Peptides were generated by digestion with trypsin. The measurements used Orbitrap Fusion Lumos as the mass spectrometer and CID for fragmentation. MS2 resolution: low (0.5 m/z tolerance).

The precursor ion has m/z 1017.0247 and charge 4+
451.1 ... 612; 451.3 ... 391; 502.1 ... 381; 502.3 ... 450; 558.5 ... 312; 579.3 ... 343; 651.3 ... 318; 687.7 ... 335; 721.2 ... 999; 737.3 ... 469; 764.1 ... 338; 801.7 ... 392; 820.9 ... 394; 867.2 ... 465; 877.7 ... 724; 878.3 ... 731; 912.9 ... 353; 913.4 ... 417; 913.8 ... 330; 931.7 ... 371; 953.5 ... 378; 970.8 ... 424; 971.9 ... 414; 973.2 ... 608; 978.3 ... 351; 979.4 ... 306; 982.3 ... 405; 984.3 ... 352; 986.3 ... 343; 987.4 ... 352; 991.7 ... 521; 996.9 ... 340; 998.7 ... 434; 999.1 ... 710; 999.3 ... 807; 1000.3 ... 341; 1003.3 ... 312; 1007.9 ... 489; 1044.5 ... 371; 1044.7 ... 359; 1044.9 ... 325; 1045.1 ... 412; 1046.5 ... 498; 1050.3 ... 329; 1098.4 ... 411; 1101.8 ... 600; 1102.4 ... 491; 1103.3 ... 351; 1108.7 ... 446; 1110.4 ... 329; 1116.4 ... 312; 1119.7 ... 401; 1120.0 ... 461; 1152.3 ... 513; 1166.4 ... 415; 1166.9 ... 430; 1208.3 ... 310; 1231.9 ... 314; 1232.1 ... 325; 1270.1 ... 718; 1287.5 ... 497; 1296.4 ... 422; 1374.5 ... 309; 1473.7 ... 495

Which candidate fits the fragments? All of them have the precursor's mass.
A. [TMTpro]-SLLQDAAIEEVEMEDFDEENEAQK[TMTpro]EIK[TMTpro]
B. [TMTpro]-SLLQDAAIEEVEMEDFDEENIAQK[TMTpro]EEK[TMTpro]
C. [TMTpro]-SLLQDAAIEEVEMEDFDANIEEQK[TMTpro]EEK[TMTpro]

Candidate C: [TMTpro]-SLLQDAAIEEVEMEDFDANIEEQK[TMTpro]EEK[TMTpro]. Matched b and y ions per candidate: 13 for A, 14 for B and 17 for C.

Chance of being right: 0.99
Fragment assignments: y1 = 451.1, b11 = 1473.7, y13 2+ = 1102.4, b13 2+ = 867.2, y14 2+ = 1166.9, y16 2+ = 1296.4, y15 2+ = 1232.1, b7 = 1003.3, b8 = 1116.4, b10 = 1374.5